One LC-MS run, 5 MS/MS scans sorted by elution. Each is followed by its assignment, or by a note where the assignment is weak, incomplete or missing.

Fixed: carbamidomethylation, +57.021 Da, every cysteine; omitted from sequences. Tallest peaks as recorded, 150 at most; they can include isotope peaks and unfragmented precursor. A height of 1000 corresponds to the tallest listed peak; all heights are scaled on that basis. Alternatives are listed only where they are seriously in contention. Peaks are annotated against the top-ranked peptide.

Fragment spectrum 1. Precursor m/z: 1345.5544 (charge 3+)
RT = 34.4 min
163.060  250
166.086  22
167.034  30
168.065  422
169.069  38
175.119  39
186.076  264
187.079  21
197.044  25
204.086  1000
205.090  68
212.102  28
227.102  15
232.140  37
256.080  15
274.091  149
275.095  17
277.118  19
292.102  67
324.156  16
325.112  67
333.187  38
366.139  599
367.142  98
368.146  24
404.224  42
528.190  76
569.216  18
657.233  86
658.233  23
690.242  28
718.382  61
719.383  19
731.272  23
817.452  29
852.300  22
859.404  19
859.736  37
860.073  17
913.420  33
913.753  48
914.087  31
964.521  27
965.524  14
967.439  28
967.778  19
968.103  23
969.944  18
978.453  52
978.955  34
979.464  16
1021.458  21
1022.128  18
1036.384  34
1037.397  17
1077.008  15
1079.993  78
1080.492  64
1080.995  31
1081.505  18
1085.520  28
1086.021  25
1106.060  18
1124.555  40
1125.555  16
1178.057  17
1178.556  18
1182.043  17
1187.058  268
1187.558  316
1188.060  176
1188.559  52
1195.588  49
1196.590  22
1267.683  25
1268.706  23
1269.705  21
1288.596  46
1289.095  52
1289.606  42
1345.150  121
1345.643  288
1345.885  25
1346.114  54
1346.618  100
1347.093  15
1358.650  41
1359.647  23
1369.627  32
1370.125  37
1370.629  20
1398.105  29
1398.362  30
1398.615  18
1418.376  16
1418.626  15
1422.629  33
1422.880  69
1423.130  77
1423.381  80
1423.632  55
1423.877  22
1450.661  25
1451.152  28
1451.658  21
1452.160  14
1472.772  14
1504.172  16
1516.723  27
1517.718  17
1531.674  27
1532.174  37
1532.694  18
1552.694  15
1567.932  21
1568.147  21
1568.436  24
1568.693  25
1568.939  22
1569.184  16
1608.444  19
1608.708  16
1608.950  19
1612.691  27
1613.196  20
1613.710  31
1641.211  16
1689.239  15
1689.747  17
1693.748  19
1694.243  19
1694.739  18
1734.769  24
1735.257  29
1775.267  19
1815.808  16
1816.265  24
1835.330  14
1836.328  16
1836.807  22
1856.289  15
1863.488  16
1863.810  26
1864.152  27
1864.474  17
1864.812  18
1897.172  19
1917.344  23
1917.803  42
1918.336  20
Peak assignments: {"175.119": "y1", "232.140": "y2", "333.187": "y3", "404.224": "y4", "718.382": "y7", "817.452": "y8", "964.521": "y9", "1124.555": "y10", "1195.588": "y11", "1358.650": "y12", "1516.723": "y14", "978.453": "y18(2+)", "969.944": "y18-NH3(2+)", "168.065": "HexNAc-2H2O", "186.076": "HexNAc-H2O", "204.086": "HexNAc", "366.139": "HexHexNAc", "528.190": "Hex2HexNAc", "859.404": "Y2(3+)", "913.420": "Y3(3+)", "967.439": "Y4(3+)", "1021.458": "Y5(3+)", "1085.520": "Y0(2+)", "1187.058": "Y1(2+)", "1288.596": "Y2(2+)", "1369.627": "Y3(2+)", "1450.661": "Y4(2+)", "1531.674": "Y5(2+)", "212.102": "int PN", "169.069": "HexNAc-2H2O+i", "187.079": "HexNAc-H2O+i", "205.090": "HexNAc+i", "367.142": "HexHexNAc+i", "368.146": "HexHexNAc+2i", "719.383": "y7+i", "859.736": "Y2(3+)+i", "860.073": "Y2(3+)+2i", "913.753": "Y3(3+)+i", "914.087": "Y3(3+)+2i", "965.524": "y9+i", "967.778": "Y4(3+)+i", "978.955": "y18(2+)+i", "979.464": "y18(2+)+2i", "1086.021": "Y0(2+)+i", "1125.555": "y10+i", "1187.558": "Y1(2+)+i", "1188.060": "Y1(2+)+2i", "1188.559": "Y1(2+)+3i", "1196.590": "y11+i", "1289.095": "Y2(2+)+i", "1289.606": "Y2(2+)+2i", "1359.647": "y12+i", "1370.125": "Y3(2+)+i", "1370.629": "Y3(2+)+2i", "1451.152": "Y4(2+)+i", "1451.658": "Y4(2+)+2i", "1452.160": "Y4(2+)+3i", "1517.718": "y14+i", "1532.174": "Y5(2+)+i"}
Rank 1: ITPNNNGTYACFVSNLATGR plus an N-glycan near 1865 Da; its composition is open
Match confidence: very likely
Precursor neutral mass: 4033.641 Da

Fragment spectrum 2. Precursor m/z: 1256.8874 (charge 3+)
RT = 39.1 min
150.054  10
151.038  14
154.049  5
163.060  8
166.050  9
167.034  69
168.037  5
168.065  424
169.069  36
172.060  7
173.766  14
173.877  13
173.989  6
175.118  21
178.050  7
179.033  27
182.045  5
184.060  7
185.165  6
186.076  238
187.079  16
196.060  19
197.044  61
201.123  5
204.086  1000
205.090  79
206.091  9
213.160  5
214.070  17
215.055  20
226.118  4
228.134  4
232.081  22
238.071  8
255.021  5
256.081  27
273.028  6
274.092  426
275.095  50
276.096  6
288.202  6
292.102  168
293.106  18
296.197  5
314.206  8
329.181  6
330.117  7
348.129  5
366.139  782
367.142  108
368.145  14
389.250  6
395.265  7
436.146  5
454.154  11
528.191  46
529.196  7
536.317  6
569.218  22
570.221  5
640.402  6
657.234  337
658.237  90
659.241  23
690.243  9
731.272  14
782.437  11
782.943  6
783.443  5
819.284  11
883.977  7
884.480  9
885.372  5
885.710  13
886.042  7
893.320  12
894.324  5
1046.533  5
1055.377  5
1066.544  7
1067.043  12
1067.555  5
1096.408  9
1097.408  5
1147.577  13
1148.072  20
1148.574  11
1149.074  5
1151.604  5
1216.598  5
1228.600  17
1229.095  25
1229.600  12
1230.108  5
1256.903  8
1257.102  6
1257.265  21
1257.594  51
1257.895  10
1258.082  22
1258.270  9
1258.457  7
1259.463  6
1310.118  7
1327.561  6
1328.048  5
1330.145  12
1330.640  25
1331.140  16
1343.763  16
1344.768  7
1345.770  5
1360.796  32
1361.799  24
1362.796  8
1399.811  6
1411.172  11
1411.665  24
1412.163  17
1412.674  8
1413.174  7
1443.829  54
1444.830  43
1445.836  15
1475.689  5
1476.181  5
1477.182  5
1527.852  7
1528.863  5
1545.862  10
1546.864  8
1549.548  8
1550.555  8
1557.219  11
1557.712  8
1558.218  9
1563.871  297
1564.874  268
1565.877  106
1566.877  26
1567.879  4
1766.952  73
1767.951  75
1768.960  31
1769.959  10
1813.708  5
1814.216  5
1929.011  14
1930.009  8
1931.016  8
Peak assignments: no assignments
Rank 1: no reliable match
Precursor neutral mass: 3767.640 Da

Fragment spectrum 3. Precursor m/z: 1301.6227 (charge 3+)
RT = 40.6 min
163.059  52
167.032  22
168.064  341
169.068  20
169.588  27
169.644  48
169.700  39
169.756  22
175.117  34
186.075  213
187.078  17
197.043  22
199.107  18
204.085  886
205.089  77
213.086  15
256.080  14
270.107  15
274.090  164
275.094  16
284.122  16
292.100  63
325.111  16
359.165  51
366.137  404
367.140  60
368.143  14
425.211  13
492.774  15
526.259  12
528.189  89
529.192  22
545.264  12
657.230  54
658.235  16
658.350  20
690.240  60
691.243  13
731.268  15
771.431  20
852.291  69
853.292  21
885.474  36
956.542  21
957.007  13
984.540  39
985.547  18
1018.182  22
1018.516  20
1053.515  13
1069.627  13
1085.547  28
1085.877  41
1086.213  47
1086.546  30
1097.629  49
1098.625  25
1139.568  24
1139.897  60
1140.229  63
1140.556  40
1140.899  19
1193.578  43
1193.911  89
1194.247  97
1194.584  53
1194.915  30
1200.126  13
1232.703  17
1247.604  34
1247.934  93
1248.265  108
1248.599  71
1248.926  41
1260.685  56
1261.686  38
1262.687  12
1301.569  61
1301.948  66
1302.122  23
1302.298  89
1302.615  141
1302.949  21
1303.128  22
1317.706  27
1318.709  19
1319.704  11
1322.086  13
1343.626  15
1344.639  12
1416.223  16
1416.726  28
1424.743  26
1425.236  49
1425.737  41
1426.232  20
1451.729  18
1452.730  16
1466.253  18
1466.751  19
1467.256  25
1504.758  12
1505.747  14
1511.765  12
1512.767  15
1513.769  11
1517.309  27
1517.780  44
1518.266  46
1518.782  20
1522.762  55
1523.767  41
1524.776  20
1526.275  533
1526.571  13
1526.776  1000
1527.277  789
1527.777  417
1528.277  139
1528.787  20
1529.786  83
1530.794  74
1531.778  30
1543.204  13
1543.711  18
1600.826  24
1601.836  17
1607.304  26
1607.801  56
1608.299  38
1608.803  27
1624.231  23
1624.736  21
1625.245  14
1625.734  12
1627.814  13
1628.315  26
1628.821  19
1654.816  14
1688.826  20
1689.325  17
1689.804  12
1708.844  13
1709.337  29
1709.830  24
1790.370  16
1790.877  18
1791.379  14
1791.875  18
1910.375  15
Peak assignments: {"175.117": "y1", "425.211": "y3", "526.259": "y4", "1531.778": "y14", "359.165": "b3", "545.264": "b5", "658.350": "b6", "771.431": "b7", "885.474": "b8", "984.540": "b9", "492.774": "b9(2+)", "1097.629": "b10", "1260.685": "b11", "1317.706": "b12", "1529.786": "b14", "1600.826": "b15", "1511.765": "b14-H2O", "1512.767": "b14-NH3", "956.542": "a9", "1069.627": "a10", "168.064": "HexNAc-2H2O", "186.075": "HexNAc-H2O", "204.085": "HexNAc", "366.137": "HexHexNAc", "528.189": "Hex2HexNAc", "1085.547": "Y2(3+)", "1139.568": "Y3(3+)", "1193.578": "Y4(3+)", "1247.604": "Y5(3+)", "1424.743": "Y0(2+)", "1526.275": "Y1(2+)", "1627.814": "Y2(2+)", "1708.844": "Y3(2+)", "199.107": "int PT", "213.086": "int PD", "270.107": "int GPD", "284.122": "int PDA", "169.068": "HexNAc-2H2O+i", "187.078": "HexNAc-H2O+i", "205.089": "HexNAc+i", "367.140": "HexHexNAc+i", "368.143": "HexHexNAc+2i", "529.192": "Hex2HexNAc+i", "985.547": "b9+i", "1085.877": "Y2(3+)+i", "1086.213": "Y2(3+)+2i", "1086.546": "Y2(3+)+3i", "1098.625": "b10+i", "1139.897": "Y3(3+)+i", "1140.229": "Y3(3+)+2i", "1140.556": "Y3(3+)+3i", "1193.911": "Y4(3+)+i", "1194.247": "Y4(3+)+2i", "1194.584": "Y4(3+)+3i", "1247.934": "Y5(3+)+i", "1248.265": "Y5(3+)+2i", "1248.599": "Y5(3+)+3i", "1261.686": "b11+i", "1262.687": "b11+2i", "1318.709": "b12+i", "1319.704": "b12+2i", "1425.236": "Y0(2+)+i", "1425.737": "Y0(2+)+2i", "1426.232": "Y0(2+)+3i", "1513.769": "b14-NH3+i", "1526.776": "Y1(2+)+i", "1527.277": "Y1(2+)+2i", "1527.777": "Y1(2+)+3i", "1530.794": "b14+i", "1601.836": "b15+i", "1628.315": "Y2(2+)+i", "1628.821": "Y2(2+)+2i", "1709.337": "Y3(2+)+i", "1709.830": "Y3(2+)+2i"}
Rank 1: RSDSVILNVLYGPDAPTISPLNTSYR with an N-glycan of about 1054 Da, composition not settled
Match confidence: very likely
Precursor neutral mass: 3901.846 Da

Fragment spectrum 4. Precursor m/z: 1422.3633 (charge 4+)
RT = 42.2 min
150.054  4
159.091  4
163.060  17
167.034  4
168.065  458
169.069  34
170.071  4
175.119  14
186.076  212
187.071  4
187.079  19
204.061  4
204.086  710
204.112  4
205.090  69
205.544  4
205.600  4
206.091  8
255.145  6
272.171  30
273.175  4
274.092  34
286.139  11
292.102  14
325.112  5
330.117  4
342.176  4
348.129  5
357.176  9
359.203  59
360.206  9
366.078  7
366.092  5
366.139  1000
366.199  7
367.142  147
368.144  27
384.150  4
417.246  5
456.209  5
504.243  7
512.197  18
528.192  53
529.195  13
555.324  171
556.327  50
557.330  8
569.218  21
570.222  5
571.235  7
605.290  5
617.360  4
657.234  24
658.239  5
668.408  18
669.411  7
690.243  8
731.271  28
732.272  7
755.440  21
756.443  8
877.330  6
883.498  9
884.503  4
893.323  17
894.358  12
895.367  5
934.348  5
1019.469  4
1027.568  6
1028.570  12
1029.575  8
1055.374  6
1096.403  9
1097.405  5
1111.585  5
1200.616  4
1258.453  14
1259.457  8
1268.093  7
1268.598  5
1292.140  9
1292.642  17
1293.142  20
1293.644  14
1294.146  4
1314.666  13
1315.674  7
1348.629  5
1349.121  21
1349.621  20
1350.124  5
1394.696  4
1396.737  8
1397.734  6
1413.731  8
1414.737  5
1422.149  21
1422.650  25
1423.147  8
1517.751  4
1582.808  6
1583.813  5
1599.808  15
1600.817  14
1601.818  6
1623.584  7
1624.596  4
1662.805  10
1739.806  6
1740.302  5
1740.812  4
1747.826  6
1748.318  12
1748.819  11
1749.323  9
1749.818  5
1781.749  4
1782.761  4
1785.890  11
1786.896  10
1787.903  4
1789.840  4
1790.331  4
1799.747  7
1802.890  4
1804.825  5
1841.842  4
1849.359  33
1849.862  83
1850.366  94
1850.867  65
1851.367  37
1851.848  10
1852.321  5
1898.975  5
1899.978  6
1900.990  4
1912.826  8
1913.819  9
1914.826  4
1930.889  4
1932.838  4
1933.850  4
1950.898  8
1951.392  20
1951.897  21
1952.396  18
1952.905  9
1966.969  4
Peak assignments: no assignments
Rank 1: not identified
Precursor neutral mass: 5685.424 Da

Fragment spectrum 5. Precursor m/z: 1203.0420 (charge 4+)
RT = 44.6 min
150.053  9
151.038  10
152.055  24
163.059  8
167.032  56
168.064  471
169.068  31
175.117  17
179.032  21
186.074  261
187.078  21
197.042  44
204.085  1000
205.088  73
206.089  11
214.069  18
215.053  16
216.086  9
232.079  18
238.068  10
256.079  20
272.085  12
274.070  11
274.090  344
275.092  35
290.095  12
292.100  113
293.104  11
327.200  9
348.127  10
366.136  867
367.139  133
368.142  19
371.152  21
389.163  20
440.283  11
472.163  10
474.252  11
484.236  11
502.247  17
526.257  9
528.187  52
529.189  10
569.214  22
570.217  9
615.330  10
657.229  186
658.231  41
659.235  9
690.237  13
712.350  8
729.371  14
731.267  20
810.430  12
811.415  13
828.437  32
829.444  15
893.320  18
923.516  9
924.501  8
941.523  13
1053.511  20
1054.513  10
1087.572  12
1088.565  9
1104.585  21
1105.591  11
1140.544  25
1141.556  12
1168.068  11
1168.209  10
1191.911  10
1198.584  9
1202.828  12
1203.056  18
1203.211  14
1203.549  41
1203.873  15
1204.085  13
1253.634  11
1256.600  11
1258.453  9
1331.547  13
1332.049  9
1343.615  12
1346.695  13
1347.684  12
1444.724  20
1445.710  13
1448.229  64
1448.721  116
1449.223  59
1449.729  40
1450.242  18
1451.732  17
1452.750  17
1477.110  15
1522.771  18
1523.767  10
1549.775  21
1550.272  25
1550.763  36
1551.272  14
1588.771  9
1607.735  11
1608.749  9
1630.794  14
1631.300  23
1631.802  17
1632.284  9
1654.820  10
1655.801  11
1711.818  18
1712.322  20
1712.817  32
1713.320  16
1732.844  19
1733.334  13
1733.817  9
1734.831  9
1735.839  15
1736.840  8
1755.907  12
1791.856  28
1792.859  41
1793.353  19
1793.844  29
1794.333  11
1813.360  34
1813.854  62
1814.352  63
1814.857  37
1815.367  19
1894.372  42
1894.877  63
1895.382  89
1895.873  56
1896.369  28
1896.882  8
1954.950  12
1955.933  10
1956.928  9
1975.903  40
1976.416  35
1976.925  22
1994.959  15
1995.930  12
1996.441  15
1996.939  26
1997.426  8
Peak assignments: {"175.117": "y1", "290.095": "b3", "389.163": "b4", "502.247": "b5", "615.330": "b6", "729.371": "b7", "828.437": "b8", "941.523": "b9", "1104.585": "b10", "1444.724": "b14", "1755.907": "b17", "272.085": "b3-H2O", "371.152": "b4-H2O", "484.236": "b5-H2O", "810.430": "b8-H2O", "811.415": "b8-NH3", "474.252": "a5", "168.064": "HexNAc-2H2O", "186.074": "HexNAc-H2O", "204.085": "HexNAc", "274.090": "NeuAc-H2O", "292.100": "NeuAc", "366.136": "HexHexNAc", "528.187": "Hex2HexNAc", "657.229": "HexHexNAcNeuAc", "1346.695": "Y0(2+)", "1448.229": "Y1(2+)", "1549.775": "Y2(2+)", "1630.794": "Y3(2+)", "1711.818": "Y4(2+)", "327.200": "int LNV", "440.283": "int VILN", "169.068": "HexNAc-2H2O+i", "187.078": "HexNAc-H2O+i", "205.088": "HexNAc+i", "206.089": "HexNAc+2i", "275.092": "NeuAc-H2O+i", "293.104": "NeuAc+i", "367.139": "HexHexNAc+i", "368.142": "HexHexNAc+2i", "529.189": "Hex2HexNAc+i", "658.231": "HexHexNAcNeuAc+i", "659.235": "HexHexNAcNeuAc+2i", "829.444": "b8+i", "1105.591": "b10+i", "1448.721": "Y1(2+)+i", "1449.223": "Y1(2+)+2i", "1449.729": "Y1(2+)+3i", "1550.272": "Y2(2+)+i", "1550.763": "Y2(2+)+2i", "1551.272": "Y2(2+)+3i", "1631.300": "Y3(2+)+i", "1631.802": "Y3(2+)+2i", "1712.322": "Y4(2+)+i", "1712.817": "Y4(2+)+2i", "1713.320": "Y4(2+)+3i"}
Rank 1: SDSVILNVLYGPDAPTISPLN(HexNAc5Hex5NeuAc1)TSYR
Match confidence: very likely
Modified residues: an N-glycan of composition HexNAc5Hex5NeuAc1 on N21; Chemical formula: C201H322N36O98; Mass error: +1.4 ppm; Precursor neutral mass: 4808.139 Da

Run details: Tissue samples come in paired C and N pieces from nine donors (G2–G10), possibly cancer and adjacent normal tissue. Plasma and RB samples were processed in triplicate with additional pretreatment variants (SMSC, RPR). Digestion enzyme: trypsin. Fragmented using HCD.